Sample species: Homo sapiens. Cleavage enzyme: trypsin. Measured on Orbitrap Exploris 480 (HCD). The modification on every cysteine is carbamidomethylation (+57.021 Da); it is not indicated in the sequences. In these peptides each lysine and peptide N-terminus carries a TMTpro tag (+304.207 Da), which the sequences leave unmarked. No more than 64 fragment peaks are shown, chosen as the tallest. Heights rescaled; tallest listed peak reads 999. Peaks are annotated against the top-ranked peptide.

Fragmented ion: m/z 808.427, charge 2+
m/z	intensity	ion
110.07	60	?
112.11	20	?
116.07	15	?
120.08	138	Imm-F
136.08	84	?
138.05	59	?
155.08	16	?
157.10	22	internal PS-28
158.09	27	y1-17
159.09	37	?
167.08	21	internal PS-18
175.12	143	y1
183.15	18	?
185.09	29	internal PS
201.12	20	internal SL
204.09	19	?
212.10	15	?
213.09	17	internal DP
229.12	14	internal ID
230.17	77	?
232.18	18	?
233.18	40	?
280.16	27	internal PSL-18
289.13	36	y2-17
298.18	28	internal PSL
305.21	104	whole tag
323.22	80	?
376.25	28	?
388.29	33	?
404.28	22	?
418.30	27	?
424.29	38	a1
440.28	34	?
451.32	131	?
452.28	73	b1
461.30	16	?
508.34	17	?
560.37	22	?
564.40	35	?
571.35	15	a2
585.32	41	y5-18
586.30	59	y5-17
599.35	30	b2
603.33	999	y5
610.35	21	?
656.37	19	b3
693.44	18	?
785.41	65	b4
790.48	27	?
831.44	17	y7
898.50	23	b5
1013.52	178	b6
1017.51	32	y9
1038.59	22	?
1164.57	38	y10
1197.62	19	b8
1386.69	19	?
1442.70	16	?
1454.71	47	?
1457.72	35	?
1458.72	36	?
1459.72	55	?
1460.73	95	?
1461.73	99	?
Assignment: FFGEIDPSLMR
Confidence: near certain
Runners-up: -
Mods: only the fixed ones; Chemical formula: C68[13C]7H115N15[15N]2O20S; Monoisotopic mass: 1614.8401 Da; Share of listed intensity explained: 62%; Source protein: Voltage-dependent calcium channel subunit alpha-2/delta-1 (CACNA2D1, P54289); Location: 874-884; Neutral mass: 1614.839 Da; Residues whose order the peaks leave open: P7-S8, L9-M10